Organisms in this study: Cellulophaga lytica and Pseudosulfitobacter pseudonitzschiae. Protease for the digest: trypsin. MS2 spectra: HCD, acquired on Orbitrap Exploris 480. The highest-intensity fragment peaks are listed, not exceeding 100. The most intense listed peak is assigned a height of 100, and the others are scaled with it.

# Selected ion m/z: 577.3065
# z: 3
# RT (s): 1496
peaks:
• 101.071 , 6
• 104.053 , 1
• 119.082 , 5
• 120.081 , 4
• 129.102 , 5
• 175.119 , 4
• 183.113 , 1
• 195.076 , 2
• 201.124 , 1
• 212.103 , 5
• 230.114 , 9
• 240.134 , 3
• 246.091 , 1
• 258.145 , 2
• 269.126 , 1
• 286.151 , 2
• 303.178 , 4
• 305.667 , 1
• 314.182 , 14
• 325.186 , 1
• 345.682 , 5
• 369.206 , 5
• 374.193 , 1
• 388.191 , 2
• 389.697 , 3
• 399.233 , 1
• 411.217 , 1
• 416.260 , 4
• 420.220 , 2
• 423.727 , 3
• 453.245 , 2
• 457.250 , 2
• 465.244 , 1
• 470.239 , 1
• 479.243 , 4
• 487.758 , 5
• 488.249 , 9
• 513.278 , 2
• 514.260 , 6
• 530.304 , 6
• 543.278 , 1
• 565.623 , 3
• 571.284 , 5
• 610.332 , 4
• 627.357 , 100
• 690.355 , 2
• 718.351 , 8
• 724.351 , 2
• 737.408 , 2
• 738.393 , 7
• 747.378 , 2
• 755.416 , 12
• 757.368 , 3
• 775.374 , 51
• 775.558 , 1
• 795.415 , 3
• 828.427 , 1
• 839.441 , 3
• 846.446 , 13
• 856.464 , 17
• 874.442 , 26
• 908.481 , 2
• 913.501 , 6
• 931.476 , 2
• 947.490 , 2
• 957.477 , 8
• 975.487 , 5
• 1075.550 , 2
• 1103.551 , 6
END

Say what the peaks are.
101.07 (immonium Q), 120.08 (immonium F), 175.12 (y1), 183.11 (internal-VT-H2O), 201.12 (internal-VT), 212.10 (internal-PN), 230.11 (internal-TQ), 240.13 (internal-GVT-H2O), 258.15 (internal-GVT), 269.13 (b2-NH3), 286.15 (b2), 303.18 (y2), 305.67 (y5-NH3 2+), 314.18 (y5 2+), 325.19 (internal-PNI), 388.19 (b7 2+), 399.23 (b3), 416.26 (y3), 420.22 (y7-NH3 2+), 453.25 (internal-QPNI), 479.24 (b9-H2O 2+), 488.25 (b9 2+), 513.28 (y4-NH3), 514.26 (b4), 530.30 (y4), 543.28 (b10-H2O 2+), 571.28 (b5), 610.33 (y5-NH3), 627.36 (y5), 690.36 (a6), 718.35 (b6), 738.39 (y6-NH3), 747.38 (a7), 755.42 (y6), 757.37 (b7-H2O), 775.37 (b7), 839.44 (y7-NH3), 846.45 (a8), 856.46 (y7), 874.44 (b8), 947.49 (a9), 957.48 (b9-H2O), 975.49 (b9), 1075.55 (a10), 1103.55 (b10)

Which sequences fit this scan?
{"ERIDGFGVTQPNIQR": "99%"}

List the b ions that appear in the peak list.
b2, b3, b4, b5, b6, b7, b8, b9 and b10.

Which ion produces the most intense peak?
mz=627.357; ion=y5; description=the last 5 residues (PNIQR), charge 1+

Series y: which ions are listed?
y1, y2, y3, y4, y5, y6 and y7.

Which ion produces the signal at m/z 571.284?
The peak at m/z 571.284 is the ion b5, which here means the first 5 residues (ERIDG), charge 1+.